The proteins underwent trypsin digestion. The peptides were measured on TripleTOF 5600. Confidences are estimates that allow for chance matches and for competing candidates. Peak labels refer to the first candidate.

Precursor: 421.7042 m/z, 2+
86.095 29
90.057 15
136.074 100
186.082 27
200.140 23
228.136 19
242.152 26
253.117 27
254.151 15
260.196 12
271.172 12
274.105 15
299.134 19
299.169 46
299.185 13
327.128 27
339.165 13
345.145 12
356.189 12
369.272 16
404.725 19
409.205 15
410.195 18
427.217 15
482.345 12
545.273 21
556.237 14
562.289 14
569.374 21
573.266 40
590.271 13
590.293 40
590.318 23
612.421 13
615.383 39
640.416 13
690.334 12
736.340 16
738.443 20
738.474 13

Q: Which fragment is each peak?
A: 136.074 = immonium Y | 299.169 = b_3+ | 590.293 = b_5+ | 573.266 = b_5-NH3+ | 86.095 = immonium L/I | 253.117 = y_2+ | 736.340 = b_6-NH3+ | 90.057 = y_1+ | 271.172 = a_3+

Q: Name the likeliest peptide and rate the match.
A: ANLQYYA
Est. probability: 85%